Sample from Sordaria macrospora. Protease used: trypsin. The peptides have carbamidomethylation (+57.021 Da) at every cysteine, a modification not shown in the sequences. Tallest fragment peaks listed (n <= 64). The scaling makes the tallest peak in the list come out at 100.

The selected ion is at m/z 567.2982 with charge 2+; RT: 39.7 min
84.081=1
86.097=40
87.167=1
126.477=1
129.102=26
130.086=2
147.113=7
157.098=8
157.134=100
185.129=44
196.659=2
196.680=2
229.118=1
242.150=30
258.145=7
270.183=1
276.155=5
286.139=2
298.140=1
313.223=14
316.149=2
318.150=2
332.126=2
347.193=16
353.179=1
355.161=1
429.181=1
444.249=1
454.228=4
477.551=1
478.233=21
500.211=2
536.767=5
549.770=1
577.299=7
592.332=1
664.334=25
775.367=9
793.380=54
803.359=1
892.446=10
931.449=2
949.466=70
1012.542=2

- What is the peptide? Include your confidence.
  1) ALGVESVMAEK: 99%

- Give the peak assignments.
  y1 147.113
y2 276.155
y3 347.193
y4 478.233
y5 577.299
y6 664.334
y7 793.380
y8 892.446
y9 949.466
b2 185.129
b3 242.150
y1-18 129.102
y1-17 130.086
y2-18 258.145
y7-18 775.367
y9-18 931.449
a2 157.134
GV internal 157.098
VE internal 229.118
LGV internal 270.183
GVE internal 286.139
VES-18 internal 298.140
VES internal 316.149
SVM internal 318.150
MAE internal 332.126
K-17 immonium 84.081
L/I immonium 86.097

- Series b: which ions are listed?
  b2 and b3.

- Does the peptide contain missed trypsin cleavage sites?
  There are none.

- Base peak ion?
  m/z 157.134 corresponds to a2, i.e. the first 2 residues (AL), charge 1+, minus CO.

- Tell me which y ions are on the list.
  y1, y2, y3, y4, y5, y6, y7, y8 and y9.